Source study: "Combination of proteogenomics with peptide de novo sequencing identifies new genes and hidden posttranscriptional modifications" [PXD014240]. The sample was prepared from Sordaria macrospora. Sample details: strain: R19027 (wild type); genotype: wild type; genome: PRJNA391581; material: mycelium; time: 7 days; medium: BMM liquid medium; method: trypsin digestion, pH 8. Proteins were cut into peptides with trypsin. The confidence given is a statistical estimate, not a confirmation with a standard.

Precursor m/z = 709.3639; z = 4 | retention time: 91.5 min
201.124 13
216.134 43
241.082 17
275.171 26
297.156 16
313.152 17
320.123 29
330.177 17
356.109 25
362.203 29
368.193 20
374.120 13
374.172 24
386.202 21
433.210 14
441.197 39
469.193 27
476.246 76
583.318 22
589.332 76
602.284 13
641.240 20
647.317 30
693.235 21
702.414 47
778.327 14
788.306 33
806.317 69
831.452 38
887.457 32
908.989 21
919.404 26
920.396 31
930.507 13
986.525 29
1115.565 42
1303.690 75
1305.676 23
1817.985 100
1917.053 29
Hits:
1. EEDIDGFLVGGASLKPEFVEIINSKQ	strong
PTMs: none
Molecular formula: C127H200N30O43
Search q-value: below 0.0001
Taxon: Sordaria macrospora
Residues whose order the peaks leave open: E1-D3, I4-F7, G10-K15, P16-V19, K25-Q26
Peaks accounted for:
201.124 13 internal-SL
216.134 43 internal-SK
241.082 17 b2-H2O
275.171 26 y2
297.156 16 unassigned
313.152 17 unassigned
320.123 29 internal-DGF
330.177 17 internal-NSK
356.109 25 b3-H2O
362.203 29 y3
368.193 20 unassigned
374.120 13 b3
374.172 24 internal-PEF
386.202 21 unassigned
433.210 14 internal-IDGF
441.197 39 unassigned
469.193 27 b4-H2O
476.246 76 y4
583.318 22 unassigned
589.332 76 y5
602.284 13 internal-PEFVE
641.240 20 b6-H2O
647.317 30 unassigned
693.235 21 unassigned
702.414 47 y6
778.327 14 a7
788.306 33 b7-H2O
806.317 69 b7
831.452 38 y7
887.457 32 unassigned
908.989 21 y17 2+
919.404 26 b8
920.396 31 unassigned
930.507 13 unassigned
986.525 29 unassigned
1115.565 42 unassigned
1303.690 75 y11
1305.676 23 unassigned
1817.985 100 unassigned
1917.053 29 unassigned